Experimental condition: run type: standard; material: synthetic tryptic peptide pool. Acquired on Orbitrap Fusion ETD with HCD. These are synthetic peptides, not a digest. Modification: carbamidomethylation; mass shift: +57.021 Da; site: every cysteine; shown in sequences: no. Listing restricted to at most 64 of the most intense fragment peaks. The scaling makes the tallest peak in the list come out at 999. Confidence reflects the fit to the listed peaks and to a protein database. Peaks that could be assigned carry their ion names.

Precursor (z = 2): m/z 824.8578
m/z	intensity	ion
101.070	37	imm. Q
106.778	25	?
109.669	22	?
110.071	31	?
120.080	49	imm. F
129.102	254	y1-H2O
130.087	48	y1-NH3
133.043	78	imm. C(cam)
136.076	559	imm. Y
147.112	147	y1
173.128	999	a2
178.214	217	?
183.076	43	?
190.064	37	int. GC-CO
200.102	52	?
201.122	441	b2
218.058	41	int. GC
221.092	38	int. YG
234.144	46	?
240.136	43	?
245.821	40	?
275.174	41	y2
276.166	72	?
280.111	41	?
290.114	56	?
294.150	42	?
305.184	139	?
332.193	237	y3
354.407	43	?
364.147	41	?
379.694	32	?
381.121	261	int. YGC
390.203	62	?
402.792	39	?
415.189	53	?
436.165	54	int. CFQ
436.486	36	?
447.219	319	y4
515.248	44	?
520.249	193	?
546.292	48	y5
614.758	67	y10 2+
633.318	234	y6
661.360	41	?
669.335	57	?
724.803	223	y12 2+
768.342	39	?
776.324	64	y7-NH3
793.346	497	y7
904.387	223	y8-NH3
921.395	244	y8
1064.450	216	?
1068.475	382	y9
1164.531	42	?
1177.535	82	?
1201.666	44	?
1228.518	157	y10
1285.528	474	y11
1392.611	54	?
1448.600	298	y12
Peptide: TVYGCFQCSVDGQK
Posterior probability: 0.99
Runners-up: none in contention
Formula: C69H105N19O24S2
Calculated mass: 1647.7021 Da
Precursor mass error: -0.7 ppm
Share of listed intensity explained: 77%
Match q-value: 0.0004
Precursor neutral mass: 1647.701 Da
Peptide ends: one end was not made by the enzyme